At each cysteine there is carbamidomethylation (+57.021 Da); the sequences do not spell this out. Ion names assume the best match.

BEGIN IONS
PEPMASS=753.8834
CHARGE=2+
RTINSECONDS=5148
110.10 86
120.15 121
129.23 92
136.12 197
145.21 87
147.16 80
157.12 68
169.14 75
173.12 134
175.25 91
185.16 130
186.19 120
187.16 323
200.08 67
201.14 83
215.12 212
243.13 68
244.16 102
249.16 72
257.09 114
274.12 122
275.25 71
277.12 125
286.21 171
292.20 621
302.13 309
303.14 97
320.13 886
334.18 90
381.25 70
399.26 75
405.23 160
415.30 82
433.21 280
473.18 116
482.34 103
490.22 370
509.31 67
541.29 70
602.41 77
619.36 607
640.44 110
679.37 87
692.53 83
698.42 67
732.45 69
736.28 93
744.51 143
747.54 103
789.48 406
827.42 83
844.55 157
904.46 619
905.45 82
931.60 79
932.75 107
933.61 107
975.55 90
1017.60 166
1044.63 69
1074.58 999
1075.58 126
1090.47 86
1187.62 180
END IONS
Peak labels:
175.25 → y1
619.36 → y5
732.45 → y6
789.48 → y7
904.46 → y8
1017.60 → y9
509.31 → y9(2+)
1074.58 → y10
1187.62 → y11
320.13 → b2
433.21 → b3
490.22 → b4
602.41 → y5-NH3
302.13 → b2-H2O
415.30 → b3-H2O
473.18 → b4-NH3
292.20 → a2
405.23 → a3
120.15 → imm F
136.12 → imm Y
905.45 → y8+i
1075.58 → y10+i
Rank 1: (+42.01)-NYLGIDGIPEFAR (favoured, 80%)
Neutral mass: 1505.752 Da

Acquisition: Experimental condition: organism: Salmonella enterica serovar Typhimurium; material: cells; medium: M9CA medium with glucose. Enzyme used for proteolysis: trypsin. Spectra from Orbitrap Fusion Lumos. MS2 resolution: low (0.5 m/z tolerance).